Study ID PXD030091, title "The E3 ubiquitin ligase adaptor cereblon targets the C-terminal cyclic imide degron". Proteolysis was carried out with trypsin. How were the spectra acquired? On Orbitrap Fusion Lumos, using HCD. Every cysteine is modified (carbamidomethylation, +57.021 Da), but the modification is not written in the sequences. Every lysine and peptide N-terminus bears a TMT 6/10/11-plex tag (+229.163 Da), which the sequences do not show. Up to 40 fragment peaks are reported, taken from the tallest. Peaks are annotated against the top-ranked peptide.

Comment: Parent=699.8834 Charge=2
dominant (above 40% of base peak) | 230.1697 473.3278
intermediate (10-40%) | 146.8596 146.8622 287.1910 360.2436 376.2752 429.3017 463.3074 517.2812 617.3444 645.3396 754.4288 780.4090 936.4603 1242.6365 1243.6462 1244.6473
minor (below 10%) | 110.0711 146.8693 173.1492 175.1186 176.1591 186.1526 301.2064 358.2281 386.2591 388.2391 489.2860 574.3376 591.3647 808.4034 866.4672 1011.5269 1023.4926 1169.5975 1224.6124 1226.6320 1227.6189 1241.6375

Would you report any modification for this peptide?
No, there is none to report.

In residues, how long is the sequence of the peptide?
Residues: 8.

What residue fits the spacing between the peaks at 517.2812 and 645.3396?
Delta = 128.0584; match: glutamine (Q) (residue mass 128.0586).

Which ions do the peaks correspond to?
* 376.2752 = y1
* 463.3074 = y2
* 591.3647 = y3
* 754.4288 = y4
* 1011.5269 = y6
* 287.1910 = b1
* 388.2391 = b2
* 517.2812 = b3
* 645.3396 = b4
* 808.4034 = b5
* 936.4603 = b6
* 1023.4926 = b7
* 574.3376 = y3-NH3
* 360.2436 = a2
* 489.2860 = a3
* 617.3444 = a4
* 780.4090 = a5
* 230.1697 = whole tag

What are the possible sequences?
GTEQYQSK
Conf.: almost certain

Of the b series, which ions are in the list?
b1, b2, b3, b4, b5, b6 and b7.

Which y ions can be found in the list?
y1, y2, y3, y4 and y6.